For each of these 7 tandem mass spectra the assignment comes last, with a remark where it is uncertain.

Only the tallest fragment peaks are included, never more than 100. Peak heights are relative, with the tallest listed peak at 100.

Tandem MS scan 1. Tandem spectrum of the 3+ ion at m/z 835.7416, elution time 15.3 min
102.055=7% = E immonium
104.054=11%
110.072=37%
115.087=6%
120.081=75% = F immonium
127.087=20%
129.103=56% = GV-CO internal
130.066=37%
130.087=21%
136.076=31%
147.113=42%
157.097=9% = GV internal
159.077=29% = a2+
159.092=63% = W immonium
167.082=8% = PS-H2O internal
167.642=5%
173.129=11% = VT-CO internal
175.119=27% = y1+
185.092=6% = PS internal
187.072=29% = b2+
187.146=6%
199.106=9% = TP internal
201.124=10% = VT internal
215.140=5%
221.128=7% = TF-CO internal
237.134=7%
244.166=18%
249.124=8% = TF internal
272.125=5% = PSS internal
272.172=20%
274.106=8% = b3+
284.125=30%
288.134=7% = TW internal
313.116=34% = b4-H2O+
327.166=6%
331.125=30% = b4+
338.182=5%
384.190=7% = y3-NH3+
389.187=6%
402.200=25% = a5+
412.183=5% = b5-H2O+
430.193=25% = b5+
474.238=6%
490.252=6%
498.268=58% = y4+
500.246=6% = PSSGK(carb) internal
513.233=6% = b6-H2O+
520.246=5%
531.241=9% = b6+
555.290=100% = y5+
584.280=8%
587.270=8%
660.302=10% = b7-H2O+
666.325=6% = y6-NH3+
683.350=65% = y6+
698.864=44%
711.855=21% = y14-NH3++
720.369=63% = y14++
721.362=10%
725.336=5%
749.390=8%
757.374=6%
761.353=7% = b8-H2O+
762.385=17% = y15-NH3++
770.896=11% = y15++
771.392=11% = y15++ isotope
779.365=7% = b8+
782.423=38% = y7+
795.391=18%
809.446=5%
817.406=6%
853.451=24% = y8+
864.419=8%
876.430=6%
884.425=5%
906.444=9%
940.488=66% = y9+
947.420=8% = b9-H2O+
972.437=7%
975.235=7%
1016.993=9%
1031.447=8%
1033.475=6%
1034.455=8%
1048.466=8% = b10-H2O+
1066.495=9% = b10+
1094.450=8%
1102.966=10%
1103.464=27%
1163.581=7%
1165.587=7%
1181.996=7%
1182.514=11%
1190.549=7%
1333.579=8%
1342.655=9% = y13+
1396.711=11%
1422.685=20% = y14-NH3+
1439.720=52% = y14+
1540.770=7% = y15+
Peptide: DASGVTFTWTPSSGK(carb)SAVQGPPER 99%

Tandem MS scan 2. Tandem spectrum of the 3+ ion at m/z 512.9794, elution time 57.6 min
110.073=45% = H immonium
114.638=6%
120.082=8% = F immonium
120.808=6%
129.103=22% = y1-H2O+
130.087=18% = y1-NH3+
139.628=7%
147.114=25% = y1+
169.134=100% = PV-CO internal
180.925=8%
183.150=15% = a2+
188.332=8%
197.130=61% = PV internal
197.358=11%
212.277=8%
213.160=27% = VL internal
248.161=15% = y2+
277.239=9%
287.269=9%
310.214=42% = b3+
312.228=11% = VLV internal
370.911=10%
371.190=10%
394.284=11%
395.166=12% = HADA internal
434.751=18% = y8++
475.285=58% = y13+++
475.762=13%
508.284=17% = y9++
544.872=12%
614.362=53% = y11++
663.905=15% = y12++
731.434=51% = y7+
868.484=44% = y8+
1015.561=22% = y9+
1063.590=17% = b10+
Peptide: IPVLVFHADAILTK 99%

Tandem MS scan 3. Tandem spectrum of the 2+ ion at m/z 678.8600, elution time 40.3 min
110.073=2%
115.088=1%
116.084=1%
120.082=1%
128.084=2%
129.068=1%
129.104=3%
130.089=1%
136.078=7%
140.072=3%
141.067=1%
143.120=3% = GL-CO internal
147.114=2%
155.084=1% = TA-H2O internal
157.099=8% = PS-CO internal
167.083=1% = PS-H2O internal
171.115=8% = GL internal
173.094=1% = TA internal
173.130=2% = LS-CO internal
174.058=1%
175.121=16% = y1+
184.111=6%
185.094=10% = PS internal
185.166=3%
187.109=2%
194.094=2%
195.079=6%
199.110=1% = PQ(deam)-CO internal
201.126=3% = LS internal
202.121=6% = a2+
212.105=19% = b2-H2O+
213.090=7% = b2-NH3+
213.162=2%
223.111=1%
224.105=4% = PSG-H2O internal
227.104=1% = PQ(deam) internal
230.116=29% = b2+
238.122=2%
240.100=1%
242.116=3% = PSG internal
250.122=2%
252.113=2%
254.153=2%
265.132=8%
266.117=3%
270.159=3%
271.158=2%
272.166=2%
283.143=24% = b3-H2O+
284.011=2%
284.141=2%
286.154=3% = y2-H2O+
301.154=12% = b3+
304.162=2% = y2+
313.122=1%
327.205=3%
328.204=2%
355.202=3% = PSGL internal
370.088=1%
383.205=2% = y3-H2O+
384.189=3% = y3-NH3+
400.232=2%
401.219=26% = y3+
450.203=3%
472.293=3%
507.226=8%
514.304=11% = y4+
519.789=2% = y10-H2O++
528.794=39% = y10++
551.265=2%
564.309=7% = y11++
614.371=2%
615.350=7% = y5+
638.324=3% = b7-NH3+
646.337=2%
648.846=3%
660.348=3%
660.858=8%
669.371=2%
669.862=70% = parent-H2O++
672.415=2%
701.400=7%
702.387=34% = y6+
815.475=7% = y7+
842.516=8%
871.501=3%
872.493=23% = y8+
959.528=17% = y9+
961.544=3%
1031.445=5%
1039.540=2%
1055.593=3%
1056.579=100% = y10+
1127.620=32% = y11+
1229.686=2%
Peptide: QTAPSGLSTLPQ(deam)R 90%

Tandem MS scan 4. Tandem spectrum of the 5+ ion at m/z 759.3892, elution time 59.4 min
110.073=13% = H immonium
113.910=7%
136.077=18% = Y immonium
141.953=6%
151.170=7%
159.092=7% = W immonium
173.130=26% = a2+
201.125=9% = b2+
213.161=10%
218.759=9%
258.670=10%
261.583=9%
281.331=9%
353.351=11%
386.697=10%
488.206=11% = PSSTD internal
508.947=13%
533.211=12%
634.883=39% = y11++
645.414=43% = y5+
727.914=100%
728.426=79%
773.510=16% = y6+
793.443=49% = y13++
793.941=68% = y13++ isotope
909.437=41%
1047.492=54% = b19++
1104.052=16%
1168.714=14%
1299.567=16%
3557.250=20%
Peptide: SILTAHGFHEVHPSSTDYNLMWTGSHLKPFLLR with an M+1 precursor 45% or SILTAHGFHEVHPSSTDYN(deam)LMWTGSHLKPFLLR 15% or none of these 40%
The extra dalton could be deamidation or an isotope peak.

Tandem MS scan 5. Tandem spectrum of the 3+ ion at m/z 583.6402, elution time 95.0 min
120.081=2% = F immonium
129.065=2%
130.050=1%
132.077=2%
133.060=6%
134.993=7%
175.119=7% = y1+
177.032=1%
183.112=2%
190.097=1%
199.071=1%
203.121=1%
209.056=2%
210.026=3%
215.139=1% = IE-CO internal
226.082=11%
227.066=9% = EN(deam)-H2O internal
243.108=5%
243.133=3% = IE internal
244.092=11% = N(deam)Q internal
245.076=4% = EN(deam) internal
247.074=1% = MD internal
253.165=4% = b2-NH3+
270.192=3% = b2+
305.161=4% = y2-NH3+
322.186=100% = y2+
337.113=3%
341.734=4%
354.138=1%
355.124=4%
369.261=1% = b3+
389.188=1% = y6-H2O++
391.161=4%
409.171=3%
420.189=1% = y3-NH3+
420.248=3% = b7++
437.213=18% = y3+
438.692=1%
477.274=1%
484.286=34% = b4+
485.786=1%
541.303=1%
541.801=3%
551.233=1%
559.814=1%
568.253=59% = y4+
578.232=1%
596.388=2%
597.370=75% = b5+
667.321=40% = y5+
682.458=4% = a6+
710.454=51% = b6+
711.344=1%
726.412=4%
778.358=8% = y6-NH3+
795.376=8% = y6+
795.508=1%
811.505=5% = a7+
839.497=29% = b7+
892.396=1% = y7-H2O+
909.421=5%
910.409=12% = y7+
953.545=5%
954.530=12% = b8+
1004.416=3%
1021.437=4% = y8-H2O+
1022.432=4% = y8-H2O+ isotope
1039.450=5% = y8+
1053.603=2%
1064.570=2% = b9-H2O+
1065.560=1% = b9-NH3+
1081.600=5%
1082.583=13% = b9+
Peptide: IRVDIIEN(deam)QVMDFR 50% or IRVDIIENQVMDFR with an M+1 precursor 35% or IRVDIIENQ(deam)VMDFR 15%

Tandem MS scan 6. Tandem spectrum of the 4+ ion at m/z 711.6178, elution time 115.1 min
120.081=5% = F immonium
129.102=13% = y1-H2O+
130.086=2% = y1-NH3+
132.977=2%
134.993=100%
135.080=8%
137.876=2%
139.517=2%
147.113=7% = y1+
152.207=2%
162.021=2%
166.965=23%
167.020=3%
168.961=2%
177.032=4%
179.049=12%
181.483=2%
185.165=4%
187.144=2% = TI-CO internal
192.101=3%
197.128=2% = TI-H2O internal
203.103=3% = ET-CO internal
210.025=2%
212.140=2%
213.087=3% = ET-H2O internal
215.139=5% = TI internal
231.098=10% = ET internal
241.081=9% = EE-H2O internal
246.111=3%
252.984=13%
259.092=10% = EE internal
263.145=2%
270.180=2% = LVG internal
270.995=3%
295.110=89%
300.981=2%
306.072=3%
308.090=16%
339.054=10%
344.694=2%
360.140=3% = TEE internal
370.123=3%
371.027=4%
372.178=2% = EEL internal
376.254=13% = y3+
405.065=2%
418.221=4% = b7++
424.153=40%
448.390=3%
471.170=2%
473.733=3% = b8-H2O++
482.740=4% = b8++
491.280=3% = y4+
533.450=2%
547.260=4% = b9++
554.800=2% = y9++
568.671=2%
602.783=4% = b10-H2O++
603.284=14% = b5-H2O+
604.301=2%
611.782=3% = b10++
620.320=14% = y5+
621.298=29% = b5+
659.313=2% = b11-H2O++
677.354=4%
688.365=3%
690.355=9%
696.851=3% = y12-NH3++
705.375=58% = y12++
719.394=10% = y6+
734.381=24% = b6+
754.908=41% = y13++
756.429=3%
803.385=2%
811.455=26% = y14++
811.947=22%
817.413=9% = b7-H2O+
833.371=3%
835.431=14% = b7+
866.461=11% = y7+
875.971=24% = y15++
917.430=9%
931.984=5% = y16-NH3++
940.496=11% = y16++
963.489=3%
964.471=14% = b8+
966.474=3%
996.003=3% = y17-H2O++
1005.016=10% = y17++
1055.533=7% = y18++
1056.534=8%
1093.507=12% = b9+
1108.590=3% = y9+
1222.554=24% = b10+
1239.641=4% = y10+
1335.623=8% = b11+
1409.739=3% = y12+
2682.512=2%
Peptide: FRSETITEEELVGLMNKFVEDTKK 99%

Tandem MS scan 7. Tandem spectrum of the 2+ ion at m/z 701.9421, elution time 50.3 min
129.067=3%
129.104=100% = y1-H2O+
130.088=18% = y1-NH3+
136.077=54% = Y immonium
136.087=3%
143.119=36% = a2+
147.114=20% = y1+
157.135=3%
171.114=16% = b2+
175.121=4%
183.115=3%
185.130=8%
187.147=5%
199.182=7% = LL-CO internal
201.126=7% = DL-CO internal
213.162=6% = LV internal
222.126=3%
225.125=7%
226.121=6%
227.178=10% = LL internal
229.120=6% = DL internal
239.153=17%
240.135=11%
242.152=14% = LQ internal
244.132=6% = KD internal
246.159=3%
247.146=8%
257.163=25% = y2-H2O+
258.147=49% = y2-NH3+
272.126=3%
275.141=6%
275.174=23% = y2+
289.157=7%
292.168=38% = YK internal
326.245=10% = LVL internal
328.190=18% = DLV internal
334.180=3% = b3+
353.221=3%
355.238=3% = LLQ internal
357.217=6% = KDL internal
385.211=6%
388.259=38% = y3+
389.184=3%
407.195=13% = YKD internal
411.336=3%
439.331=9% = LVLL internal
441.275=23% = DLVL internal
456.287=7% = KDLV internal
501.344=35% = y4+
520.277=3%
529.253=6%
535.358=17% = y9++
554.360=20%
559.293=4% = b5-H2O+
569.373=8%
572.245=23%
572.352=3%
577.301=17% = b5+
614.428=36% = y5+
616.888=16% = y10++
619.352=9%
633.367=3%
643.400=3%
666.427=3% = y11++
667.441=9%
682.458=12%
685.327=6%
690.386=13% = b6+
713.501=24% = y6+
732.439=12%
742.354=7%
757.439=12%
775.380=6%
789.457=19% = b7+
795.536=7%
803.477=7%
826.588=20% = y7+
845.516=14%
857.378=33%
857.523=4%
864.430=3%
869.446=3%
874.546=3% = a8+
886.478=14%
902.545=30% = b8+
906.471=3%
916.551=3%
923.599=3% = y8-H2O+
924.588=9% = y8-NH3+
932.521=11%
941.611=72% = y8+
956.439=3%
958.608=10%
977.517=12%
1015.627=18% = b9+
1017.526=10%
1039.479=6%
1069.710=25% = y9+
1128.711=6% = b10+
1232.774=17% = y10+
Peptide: AVYKDLVLLLQK 99%

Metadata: Sample species: Homo sapiens. Proteolytic enzyme: trypsin. Precursors were fragmented using HCD.